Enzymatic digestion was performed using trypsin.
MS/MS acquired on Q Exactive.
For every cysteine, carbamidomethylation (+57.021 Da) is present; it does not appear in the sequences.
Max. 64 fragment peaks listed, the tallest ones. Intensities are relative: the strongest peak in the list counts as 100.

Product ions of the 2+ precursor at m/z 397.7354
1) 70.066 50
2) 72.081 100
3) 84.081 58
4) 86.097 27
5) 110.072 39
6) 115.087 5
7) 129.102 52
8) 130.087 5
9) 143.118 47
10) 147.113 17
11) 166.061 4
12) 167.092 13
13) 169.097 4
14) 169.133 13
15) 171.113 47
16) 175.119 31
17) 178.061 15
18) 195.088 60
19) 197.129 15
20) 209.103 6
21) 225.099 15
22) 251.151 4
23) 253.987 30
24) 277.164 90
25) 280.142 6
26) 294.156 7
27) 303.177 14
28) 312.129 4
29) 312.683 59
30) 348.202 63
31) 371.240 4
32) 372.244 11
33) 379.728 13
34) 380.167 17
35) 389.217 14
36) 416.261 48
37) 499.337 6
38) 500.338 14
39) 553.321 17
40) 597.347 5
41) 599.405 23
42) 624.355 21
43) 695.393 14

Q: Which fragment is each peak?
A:
y1 +R 175.119
y2 +Q 303.177
y3 +L 416.261
y4 +H 553.321
y4^2 277.164
y5 +A 624.355
y5^2 312.683
y6 +A 695.393
y6^2 348.202
b2 +VA 171.113
a2 143.118
int(AH) 209.103
int(HL) 251.151
int(AAH) 280.142
imm(V) 72.081
imm(L/I) 86.097
imm(H) 110.072

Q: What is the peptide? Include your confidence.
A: VAAHLQR, confident

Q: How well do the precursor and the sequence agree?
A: m/z calculated: 397.7352. Resulting error: +0.5 ppm.

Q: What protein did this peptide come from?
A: Tropomodulin, isoform N (tmod, A0A0B4K6N4), residues 419 to 425; it is shared, with other genes numbering 2.

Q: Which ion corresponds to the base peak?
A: For m/z 72.081, the assignment is imm(V): the immonium ion of valine.

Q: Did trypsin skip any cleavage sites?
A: The peptide contains none.